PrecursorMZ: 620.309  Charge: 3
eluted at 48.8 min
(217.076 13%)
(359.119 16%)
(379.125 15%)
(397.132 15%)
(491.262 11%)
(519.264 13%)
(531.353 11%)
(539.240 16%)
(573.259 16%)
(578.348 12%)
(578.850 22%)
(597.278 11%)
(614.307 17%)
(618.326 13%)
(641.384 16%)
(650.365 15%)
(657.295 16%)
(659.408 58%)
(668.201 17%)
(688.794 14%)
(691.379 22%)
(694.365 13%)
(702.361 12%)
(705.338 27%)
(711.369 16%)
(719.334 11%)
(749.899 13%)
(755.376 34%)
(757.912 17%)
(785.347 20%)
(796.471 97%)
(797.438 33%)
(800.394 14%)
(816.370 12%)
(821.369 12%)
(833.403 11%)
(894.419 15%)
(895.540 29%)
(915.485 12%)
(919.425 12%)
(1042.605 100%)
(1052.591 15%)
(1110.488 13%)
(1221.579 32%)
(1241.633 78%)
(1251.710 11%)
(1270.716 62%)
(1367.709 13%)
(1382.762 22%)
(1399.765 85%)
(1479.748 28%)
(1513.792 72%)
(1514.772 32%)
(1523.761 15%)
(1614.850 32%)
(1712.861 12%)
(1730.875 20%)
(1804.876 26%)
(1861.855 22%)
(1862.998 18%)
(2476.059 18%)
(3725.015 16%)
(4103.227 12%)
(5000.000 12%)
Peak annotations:
y9	1042.605
y7	796.471
y12	1399.765
y13	1513.792
y11	1270.716
y6	659.408
y14	1614.850
y8	895.540
y12-H2O++	691.379
parent-H2O+++	614.307
int. NED	359.119
y10++	578.348
y15-NH3	1712.861
y5	531.353
Proposed peptides:
1) EDTNEDIFVHQTAIVK, high
Chemical formula: C81H127N21O29
Intensity explained: 41%
Bond coverage: 10 of 15
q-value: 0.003
Measured neutral mass: 1857.905 Da

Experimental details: Sampled organism(s): Adineta vaga. Sample details: material: whole animal soluble protein extract. Protease used: trypsin. Source instrument: timsTOF Pro.